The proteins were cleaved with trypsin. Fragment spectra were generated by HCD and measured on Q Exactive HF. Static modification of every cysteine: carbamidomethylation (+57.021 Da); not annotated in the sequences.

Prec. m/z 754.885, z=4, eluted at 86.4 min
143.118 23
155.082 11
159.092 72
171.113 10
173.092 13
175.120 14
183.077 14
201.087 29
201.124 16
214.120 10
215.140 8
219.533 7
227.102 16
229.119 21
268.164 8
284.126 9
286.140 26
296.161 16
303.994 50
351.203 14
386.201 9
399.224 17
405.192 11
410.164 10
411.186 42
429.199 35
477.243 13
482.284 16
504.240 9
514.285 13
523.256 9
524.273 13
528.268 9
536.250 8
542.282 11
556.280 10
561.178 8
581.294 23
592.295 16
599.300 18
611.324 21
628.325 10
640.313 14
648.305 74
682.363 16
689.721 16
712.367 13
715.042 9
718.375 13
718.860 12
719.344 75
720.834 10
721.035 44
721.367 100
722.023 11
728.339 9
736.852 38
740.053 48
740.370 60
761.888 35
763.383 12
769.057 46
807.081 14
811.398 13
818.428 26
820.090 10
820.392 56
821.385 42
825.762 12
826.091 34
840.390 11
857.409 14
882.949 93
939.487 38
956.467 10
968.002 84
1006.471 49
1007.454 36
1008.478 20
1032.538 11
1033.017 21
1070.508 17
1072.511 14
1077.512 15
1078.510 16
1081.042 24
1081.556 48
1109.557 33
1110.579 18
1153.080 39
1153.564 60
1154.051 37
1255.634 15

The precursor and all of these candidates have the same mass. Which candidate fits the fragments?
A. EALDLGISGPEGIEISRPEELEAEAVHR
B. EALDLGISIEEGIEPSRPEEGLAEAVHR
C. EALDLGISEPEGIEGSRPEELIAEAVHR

A, i.e. EALDLGISGPEGIEISRPEELEAEAVHR.

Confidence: confident
Labelled peaks:
- a2, 173.092
- y1, 175.120
- b2-H2O, 183.077
- b2, 201.087
- GPE internal, 284.126
- DLG internal, 286.140
- b3-H2O, 296.161
- LDLG internal, 399.224
- b4-H2O, 411.186
- b4, 429.199
- y4, 482.284
- a5, 514.285
- b5-H2O, 524.273
- b5, 542.282
- b6-H2O, 581.294
- b6, 599.300
- y5, 611.324
- y11++, 640.313
- y6, 682.363
- y12++, 718.375
- y19+++, 721.035
- y19+++ isotope, 721.367
- y20+++, 740.053
- y13++, 761.888
- y21+++, 769.057
- y7, 811.398
- y14++, 818.428
- y23+++, 825.762
- y23+++ isotope, 826.091
- y15++, 882.949
- y16++, 939.487
- y17++, 968.002
- y18++, 1032.538
- y19++, 1081.042
- y20++, 1109.557
- y21++, 1153.080